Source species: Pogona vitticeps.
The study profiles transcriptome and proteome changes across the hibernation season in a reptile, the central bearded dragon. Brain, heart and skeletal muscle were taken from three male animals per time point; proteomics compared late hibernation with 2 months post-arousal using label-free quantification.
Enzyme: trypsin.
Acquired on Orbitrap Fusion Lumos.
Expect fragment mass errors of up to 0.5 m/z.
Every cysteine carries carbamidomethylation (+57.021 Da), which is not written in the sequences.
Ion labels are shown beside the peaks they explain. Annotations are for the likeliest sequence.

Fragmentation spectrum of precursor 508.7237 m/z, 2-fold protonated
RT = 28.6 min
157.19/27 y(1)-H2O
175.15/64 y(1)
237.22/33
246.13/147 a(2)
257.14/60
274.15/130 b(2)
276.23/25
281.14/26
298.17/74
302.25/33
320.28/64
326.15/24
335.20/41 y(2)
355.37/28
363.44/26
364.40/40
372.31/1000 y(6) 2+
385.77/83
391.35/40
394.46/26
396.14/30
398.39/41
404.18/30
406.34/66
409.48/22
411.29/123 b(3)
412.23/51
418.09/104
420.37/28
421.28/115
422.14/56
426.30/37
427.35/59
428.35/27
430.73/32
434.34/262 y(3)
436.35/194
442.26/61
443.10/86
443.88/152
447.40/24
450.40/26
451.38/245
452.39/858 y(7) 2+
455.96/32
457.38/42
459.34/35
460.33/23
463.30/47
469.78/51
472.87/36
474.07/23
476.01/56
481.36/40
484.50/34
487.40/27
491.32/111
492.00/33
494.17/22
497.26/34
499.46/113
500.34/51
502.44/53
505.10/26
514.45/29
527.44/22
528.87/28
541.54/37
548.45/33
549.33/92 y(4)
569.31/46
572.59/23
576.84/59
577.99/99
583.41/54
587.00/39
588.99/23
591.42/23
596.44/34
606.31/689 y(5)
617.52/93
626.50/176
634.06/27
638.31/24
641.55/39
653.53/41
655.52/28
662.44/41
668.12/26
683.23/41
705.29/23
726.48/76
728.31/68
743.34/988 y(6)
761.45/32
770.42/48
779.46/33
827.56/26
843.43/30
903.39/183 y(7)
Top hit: ICHGDVCR
Est. probability: 99%
Molecular formula: C39H65N15O13S2; Theoretical neutral mass: 1015.4328 Da; Share of listed intensity explained: 51%; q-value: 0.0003; Observed mass: 1015.433 Da; Order not shown by the fragments: none